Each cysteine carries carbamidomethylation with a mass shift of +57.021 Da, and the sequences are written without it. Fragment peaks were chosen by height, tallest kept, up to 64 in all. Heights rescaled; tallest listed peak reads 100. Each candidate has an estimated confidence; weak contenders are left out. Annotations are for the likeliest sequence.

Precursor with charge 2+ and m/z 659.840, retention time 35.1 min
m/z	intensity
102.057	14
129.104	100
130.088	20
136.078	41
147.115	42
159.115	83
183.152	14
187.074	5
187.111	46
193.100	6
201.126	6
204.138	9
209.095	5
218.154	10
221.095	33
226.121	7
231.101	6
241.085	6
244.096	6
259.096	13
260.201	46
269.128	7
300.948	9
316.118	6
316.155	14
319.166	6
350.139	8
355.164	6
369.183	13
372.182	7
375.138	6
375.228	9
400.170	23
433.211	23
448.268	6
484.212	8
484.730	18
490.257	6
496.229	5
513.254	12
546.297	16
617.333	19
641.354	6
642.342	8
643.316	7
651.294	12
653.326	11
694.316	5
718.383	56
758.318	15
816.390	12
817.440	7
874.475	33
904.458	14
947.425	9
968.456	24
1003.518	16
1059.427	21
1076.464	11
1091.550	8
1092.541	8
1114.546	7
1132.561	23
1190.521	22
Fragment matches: 147.12 [y1 +K], 204.14 [y2 +G], 319.17 [y3 +D], 433.21 [y4 +N], 546.30 [y5 +I], 617.33 [y6 +A], 718.38 [y7 +T], 874.48 [y9 +GV], 1003.52 [y10 +E], 1132.56 [y11 +E], 187.11 [b2 +SV], 316.16 [b3 +E], 129.10 [y1-H2O], 130.09 [y1-NH3], 1114.55 [y11-H2O], 484.21 [b5-H2O], 159.12 [a2], 316.12 [internal EEG], 102.06 [imm(E)]
Plausible peptides: {"SVEEGVTAINDGK": "99%"}
Modified residues: none
Monoisotopic mass: 1317.6412 Da
Bond coverage: 10 of 12
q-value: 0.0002
Protein match: Putative transcriptional regulator (BTBSAS_20008, A0A1D2KS64)
Location: 79-91
Taxon: Brochothrix thermosphacta
Order not fixed by the main ion series: S1-V2, G5-V6
Probably co-isolated: KNEMYYDDIK/2 at m/z 659.81, with 260.20 [y2], 375.23 [y3], 490.26 [y4], 653.33 [y5], 816.39 [y6], 947.43 [y7], 1059.43 [b8], 1190.52 [y9]

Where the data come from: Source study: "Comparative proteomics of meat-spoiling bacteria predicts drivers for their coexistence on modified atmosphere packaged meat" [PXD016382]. Experimental condition: material: bacterial cells; medium: meat simulation medium; time: exponential growth phase. The peptides come from proteins digested with trypsin. The peptide ions were fragmented by HCD; the mass spectrometer was Q Exactive HF-X.